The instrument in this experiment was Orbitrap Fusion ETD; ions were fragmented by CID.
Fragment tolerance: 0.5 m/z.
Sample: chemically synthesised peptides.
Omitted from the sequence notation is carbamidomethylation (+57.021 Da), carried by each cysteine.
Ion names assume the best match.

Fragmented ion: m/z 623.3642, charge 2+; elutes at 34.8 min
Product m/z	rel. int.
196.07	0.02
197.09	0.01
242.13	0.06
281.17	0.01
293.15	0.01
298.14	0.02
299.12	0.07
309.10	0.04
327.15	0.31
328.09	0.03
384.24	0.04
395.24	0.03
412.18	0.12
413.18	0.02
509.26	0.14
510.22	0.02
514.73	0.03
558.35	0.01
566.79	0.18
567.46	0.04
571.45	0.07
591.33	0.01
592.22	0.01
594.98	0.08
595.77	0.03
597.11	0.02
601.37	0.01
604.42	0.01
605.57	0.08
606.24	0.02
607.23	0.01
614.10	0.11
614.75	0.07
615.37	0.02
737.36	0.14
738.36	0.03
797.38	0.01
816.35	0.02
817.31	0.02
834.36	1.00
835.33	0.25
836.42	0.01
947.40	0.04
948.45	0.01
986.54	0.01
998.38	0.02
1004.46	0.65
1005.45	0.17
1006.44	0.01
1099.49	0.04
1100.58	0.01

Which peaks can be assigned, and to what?
  834.36 y7+
  947.40 y8+
  1004.46 y9+
  566.79 y10++
  242.13 b2+
  299.12 b3+
  412.18 b4+
  1099.49 b10+
  606.24 y5-H2O+
  816.35 y7-H2O+
  384.24 a4+
  509.26 b5+ or y4+
  737.36 b7+ or y6+
  614.10 parent-H2O++
  413.18 b4+ iso1
  835.33 y7+ iso1
  948.45 y8+ iso1
  1005.45 y9+ iso1
  1100.58 b10+ iso1

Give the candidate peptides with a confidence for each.
1) IKGLPIDNFTK, confident

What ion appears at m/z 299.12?
The annotation at m/z 299.12 is b3+, which stands for the first 3 residues (IKG), charge 1+.

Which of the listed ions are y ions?
y7, y8, y9 and y10.